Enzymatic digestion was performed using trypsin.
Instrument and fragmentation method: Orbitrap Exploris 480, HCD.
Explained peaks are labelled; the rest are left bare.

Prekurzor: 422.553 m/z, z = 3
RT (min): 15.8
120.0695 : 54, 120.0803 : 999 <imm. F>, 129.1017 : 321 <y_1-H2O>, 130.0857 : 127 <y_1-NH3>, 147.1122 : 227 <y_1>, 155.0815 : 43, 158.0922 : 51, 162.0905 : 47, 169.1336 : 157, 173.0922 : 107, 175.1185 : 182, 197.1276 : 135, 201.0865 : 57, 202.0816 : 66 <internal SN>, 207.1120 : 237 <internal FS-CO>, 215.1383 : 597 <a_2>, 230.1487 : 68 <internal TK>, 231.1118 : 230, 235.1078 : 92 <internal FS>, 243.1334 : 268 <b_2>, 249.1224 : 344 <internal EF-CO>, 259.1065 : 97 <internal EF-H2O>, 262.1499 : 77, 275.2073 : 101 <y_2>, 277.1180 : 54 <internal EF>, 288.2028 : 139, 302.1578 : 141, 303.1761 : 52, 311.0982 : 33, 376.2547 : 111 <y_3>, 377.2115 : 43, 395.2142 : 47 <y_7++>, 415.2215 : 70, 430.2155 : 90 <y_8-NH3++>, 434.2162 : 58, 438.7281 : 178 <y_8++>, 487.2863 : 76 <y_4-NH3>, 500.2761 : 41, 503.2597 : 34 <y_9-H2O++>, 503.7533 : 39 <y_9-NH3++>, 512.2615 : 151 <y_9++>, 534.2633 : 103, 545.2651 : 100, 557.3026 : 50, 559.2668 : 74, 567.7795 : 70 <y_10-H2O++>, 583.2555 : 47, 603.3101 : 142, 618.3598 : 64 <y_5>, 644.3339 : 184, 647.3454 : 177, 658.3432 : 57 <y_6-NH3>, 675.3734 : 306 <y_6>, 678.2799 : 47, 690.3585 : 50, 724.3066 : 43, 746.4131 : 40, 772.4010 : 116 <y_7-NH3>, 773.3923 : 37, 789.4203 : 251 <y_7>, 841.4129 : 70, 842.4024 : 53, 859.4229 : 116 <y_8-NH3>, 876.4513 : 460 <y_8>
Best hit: IEFSNGNQTKK
Match probability: 0.99
Modified residues: none
Theoretical neutral mass: 1264.6412 Da
Share of listed intensity explained: 66%
Bond coverage: 8 of 10
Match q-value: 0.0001
Observed mass: 1264.637 Da
Stretches of unproven order: I1-E2, N7-Q8